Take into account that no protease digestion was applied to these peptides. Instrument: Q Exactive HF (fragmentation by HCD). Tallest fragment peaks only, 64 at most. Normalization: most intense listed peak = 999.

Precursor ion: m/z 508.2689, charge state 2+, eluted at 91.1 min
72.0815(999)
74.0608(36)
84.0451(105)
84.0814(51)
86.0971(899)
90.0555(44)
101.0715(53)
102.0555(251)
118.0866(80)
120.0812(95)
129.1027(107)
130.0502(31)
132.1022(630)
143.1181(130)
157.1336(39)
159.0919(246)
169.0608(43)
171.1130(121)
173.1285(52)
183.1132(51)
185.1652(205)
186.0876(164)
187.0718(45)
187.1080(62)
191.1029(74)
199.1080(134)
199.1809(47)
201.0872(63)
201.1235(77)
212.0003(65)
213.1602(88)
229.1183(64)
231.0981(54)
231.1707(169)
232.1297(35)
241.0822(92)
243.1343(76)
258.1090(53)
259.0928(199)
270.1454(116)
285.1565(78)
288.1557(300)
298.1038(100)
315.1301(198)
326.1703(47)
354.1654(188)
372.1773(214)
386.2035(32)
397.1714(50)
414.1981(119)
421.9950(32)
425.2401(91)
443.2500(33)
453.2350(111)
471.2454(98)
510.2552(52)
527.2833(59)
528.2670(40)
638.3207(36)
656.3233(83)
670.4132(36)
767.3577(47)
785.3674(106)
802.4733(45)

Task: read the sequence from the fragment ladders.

The precursor's neutral mass is 1014.523 Da, given m/z 508.2689 and charge 2+.

For the b series, read from the N-terminus and start from a proton (1.007):
b2 259.0928: +258.0855 = a mass that would fit E + E
b3 372.1773: +113.0845 = L/I
b4 471.2454: +99.0681 = V
b5 528.2670: +57.0216 = G
b6 656.3233: +128.0563 = Q
b7 785.3674: +129.0441 = E
Interval from the last b ion to the full peptide (MH+ less H2O): 212.15 = maybe L/I + V; order not shown

These steps get as far as {258.0855}LVGQE{212.15}, leaving the gaps open. I and L are not distinguished.

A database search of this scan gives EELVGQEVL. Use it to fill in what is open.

EE accounts for the 258.0855 gap (calc. 258.085).
VL accounts for the 212.15 gap (calc. 212.152).
The whole peptide comes to 1014.523 Da, against 1014.523 measured.

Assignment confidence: 99%
Ion assignments:
m/z 72.0815: immonium V
m/z 84.0451: immonium E-H2O
m/z 86.0971: immonium L/I
m/z 101.0715: immonium Q
m/z 102.0555: a1
m/z 132.1022: y1
m/z 186.0876: internal GQ
m/z 201.1235: internal EV-CO
m/z 213.1602: y2-H2O
m/z 229.1183: internal EV
m/z 231.0981: a2
m/z 231.1707: y2
m/z 241.0822: b2-H2O
m/z 243.1343: internal EL
m/z 258.1090: internal QE
m/z 259.0928: b2
m/z 285.1565: internal VGQ
m/z 315.1301: internal GQE
m/z 354.1654: b3-H2O
m/z 372.1773: b3
m/z 414.1981: internal VGQE
m/z 443.2500: a4
m/z 453.2350: b4-H2O
m/z 471.2454: b4
m/z 510.2552: b5-H2O
m/z 527.2833: y5-H2O
m/z 528.2670: b5
m/z 638.3207: b6-H2O
m/z 656.3233: b6
m/z 767.3577: b7-H2O
m/z 785.3674: b7